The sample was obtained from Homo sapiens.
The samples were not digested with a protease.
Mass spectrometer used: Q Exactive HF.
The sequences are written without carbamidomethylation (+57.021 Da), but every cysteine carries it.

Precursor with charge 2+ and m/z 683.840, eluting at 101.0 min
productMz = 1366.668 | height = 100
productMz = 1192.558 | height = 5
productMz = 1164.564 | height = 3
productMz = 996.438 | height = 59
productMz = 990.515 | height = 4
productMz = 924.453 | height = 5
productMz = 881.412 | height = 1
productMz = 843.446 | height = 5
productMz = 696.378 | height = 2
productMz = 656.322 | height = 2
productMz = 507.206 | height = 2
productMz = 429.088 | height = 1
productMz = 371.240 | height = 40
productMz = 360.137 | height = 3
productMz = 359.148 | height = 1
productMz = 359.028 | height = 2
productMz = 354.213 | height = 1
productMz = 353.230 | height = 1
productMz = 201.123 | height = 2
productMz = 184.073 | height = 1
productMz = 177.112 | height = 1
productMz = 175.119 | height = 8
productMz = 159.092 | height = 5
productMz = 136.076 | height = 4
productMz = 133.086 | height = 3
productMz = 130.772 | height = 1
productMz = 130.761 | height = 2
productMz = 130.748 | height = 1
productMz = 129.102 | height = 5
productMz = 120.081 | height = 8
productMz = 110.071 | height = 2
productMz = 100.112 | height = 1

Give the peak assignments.
175.119 (y1) | 371.240 (y3) | 360.137 (b2) | 507.206 (b3) | 881.412 (b6) | 996.438 (b7) | 1192.558 (b9) | 353.230 (y3-H2O) | 354.213 (y3-NH3) | 696.378 (y6-NH3) | 843.446 (y7-NH3) | 990.515 (y8-NH3) | 1164.564 (a9) | 1366.668 (precursor) | 120.081 (imm. F) | 159.092 (imm. W)

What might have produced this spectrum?
  (ac)-MWFFARDPVR: 0.99

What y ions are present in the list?
y1 and y3.

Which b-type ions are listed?
b2, b3, b6, b7 and b9.

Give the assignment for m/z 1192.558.
The peak at m/z 1192.558 is assigned to b9, which represents the first 9 residues (MWFFARDPV), charge 1+.

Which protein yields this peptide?
N-terminal kinase-like protein (SCYL1, Q96KG9), residues 1 to 10.